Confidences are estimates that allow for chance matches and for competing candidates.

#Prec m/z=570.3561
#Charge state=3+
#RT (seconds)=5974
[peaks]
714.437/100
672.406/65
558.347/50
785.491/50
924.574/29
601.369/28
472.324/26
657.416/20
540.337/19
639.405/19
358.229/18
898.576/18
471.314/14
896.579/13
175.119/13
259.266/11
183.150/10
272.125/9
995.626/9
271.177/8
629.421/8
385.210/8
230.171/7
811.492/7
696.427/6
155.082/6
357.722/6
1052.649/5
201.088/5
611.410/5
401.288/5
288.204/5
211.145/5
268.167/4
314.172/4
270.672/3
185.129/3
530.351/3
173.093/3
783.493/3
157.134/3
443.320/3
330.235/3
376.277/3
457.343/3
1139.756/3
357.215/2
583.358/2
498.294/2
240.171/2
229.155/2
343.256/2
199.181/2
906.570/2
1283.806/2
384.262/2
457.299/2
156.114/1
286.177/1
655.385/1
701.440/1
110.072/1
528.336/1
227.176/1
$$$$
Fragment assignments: 175.119 y1; 288.204 y2; 401.288 y3; 472.324 y4; 601.369 y5; 672.406 y6; 785.491 y7; 898.576 y8; 995.626 y9; 1052.649 y10; 358.229 b1; 471.314 b2; 558.347 b3; 657.416 b4; 714.437 b5; 811.492 b6; 924.574 b7; 271.177 y2-NH3; 384.262 y3-NH3; 583.358 y5-H2O; 655.385 y6-NH3; 540.337 b3-H2O; 639.405 b4-H2O; 696.427 b5-H2O; 906.570 b7-H2O; 330.235 a1; 443.320 a2; 530.351 a3; 629.421 a4; 783.493 a6; 896.579 a7; 155.082 internal-GP; 157.134 internal-LA-CO; 173.093 internal-AE-CO; 183.150 internal-PL-CO; 185.129 internal-LA; 199.181 internal-LL-CO; 201.088 internal-AE; 211.145 internal-PL; 227.176 internal-LL; 268.167 internal-GPL; 272.125 internal-AEA; 314.172 internal-LAE; 357.215 internal-LSVG; 385.210 internal-LAEA; 230.171 tag ion
Proposed peptides:
* (tmt)-QLSVGPLLAEAIIR - near certain
Theoretical neutral mass: 1708.0450 Da
Error: +0.9 ppm
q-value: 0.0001
Observed mass: 1708.046 Da
Order not fixed by the main ion series: none

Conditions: This sample is of Bacillus subtilis PY79 origin. Enzymatic digestion was performed using trypsin. Instrument for these spectra: Orbitrap Fusion.